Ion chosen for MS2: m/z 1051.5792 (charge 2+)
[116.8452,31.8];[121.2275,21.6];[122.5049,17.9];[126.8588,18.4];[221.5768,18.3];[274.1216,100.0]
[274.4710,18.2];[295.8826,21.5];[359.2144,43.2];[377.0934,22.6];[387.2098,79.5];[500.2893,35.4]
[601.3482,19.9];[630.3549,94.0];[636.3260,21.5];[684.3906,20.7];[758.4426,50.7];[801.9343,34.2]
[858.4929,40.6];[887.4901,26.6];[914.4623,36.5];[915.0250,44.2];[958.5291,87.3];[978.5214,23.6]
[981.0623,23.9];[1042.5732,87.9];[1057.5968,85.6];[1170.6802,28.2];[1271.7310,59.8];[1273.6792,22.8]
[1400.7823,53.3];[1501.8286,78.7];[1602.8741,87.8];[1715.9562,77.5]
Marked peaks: 630.3549 (y5); 758.4426 (y6 +K); 887.4901 (y7 +E); 958.5291 (y8 +A); 1057.5968 (y9 +V); 1170.6802 (y10 +L); 1271.7310 (y11 +T); 1400.7823 (y12 +E); 1501.8286 (y13 +T); 1602.8741 (y14 +T); 801.9343 (y14++); 1715.9562 (y15 +L); 858.4929 (y15++); 915.0250 (y16++ +I); 274.1216 (b3 +AAM); 387.2098 (b4 +I); 500.2893 (b5 +L); 601.3482 (b6 +T); 978.5214 (b18++); 684.3906 (b7-H2O); 914.4623 (b9-H2O); 359.2144 (a4); 1042.5732 (prec-H2O++)
Likeliest peptide: AAMILTTETLVAEKPEKEK (99%)
Modified residues: none
Formula: C92H160N22O31S
Theoretical neutral mass: 2101.1341 Da
Mass error: +4.7 ppm
Intensity explained: 84%
Bond coverage: 13 of 18

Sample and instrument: Sample origin: Desulfofundulus sp. TPOSR. Sample conditions: strain: TPOSR (DSM 110707); genome: GCF_011393055.1; material: cells; treatment: lactate (20 mM) as electron donor; time: mid-exponential phase. enzyme=trypsin. Acquired on Orbitrap Exploris 480 with HCD.